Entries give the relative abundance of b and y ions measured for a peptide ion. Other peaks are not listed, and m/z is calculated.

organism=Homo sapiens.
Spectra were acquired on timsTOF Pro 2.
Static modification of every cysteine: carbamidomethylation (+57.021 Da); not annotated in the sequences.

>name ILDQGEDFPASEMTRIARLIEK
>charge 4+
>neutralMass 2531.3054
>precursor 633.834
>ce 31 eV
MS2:
342.202: 914 b3
470.261: 769 b4
527.282: 478 b5
550.351: 999 y9++
656.325: 478 b6
680.392: 733 y11++
723.909: 939 y12++
759.427: 460 y13++
771.352: 375 b7
807.953: 902 y14++
881.488: 848 y15++
918.420: 272 b8
939.001: 666 y16++
1003.522: 315 y17++
1032.033: 618 y18++
1153.576: 412 y20++
$$$$

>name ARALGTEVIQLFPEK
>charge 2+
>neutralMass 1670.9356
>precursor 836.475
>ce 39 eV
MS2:
228.146: 691 b2
373.208: 608 y3
520.277: 563 y4
570.336: 999 b6
633.361: 879 y5
699.378: 834 b7
798.447: 661 b8
1039.589: 579 b10
1152.674: 300 b11
1203.662: 68 y10
1299.742: 225 b12
1525.837: 511 b14
$$$$

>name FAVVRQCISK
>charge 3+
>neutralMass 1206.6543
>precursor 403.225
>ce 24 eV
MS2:
234.145: 920 y2
445.747: 606 y7++
495.282: 792 y8++
530.800: 999 y9++
635.318: 442 y5
791.419: 64 y6
861.440: 235 b7
890.488: 792 y7
$$$$

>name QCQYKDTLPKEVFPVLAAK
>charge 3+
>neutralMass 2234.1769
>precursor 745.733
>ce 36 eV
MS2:
289.096: 290 b2
289.187: 341 y3
402.271: 361 y4
462.698: 245 b7++
519.240: 634 b8++
551.337: 375 y10++
598.392: 303 y6
599.863: 999 y11++
631.814: 396 b10++
656.405: 276 y12++
696.335: 331 b11++
706.929: 215 y13++
745.461: 443 y7
745.869: 440 b12++
819.403: 379 b13++
823.340: 450 b6
844.529: 320 y8
910.022: 320 y16++
917.464: 488 b15++
924.388: 106 b7
973.572: 245 y9
974.051: 218 y17++
1037.472: 211 b8
1045.043: 297 b18++
1101.667: 170 y10
1198.719: 160 y11
1311.803: 37 y12
$$$$

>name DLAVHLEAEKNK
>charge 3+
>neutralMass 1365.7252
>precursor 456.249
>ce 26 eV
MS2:
300.155: 431 b3
389.251: 258 y3
484.762: 508 y8++
534.296: 362 y9++
569.814: 999 y10++
589.330: 97 y5
626.356: 463 y11++
718.373: 580 y6
831.457: 290 y7
849.446: 314 b8
968.516: 246 y8
1251.706: 36 y11
$$$$

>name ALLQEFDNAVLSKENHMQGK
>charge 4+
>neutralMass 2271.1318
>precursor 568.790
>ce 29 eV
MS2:
298.213: 603 b3
332.193: 566 y3
463.233: 457 y4
486.240: 542 y8++
529.756: 487 y9++
586.298: 999 y10++
600.292: 360 y5
635.832: 853 y11++
671.351: 524 y12++
714.335: 396 y6
785.886: 505 y14++
843.378: 317 y7
859.420: 597 y15++
923.941: 487 y16++
931.452: 390 b8
971.473: 219 y8
1002.489: 55 b9
1044.513: 475 y18++
1058.505: 329 y9
1171.589: 256 y10
$$$$

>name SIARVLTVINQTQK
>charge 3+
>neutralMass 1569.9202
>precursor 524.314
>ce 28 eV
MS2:
428.262: 565 b4
504.278: 587 y4
527.330: 406 b5
618.321: 988 y5
640.414: 445 b6
648.885: 752 b12++
685.909: 999 y12++
731.405: 511 y6
741.462: 373 b7
742.451: 599 y13++
830.473: 620 y7
840.530: 434 b8
931.521: 121 y8
953.614: 230 b9
$$$$

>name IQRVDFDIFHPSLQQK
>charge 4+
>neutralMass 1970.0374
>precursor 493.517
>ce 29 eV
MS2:
275.171: 310 y2
380.211: 189 b6++
398.251: 509 b3
403.230: 325 y3
549.309: 218 y9++
603.346: 373 y5
612.346: 475 b5
700.399: 999 y6
728.373: 480 b12++
737.870: 495 y12++
759.415: 276 b6
837.458: 233 y7
865.455: 437 y14++
874.442: 451 b7
1097.610: 340 y9
1271.653: 58 b10
$$$$

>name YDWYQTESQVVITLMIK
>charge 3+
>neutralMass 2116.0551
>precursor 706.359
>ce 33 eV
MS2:
391.237: 879 y3
605.369: 710 y5
628.240: 559 b4
718.453: 849 y6
756.299: 689 b5
817.522: 720 y7
857.346: 630 b6
916.590: 999 y8
986.389: 600 b7
1044.649: 240 y9
1131.681: 530 y10
1399.616: 600 b11
$$$$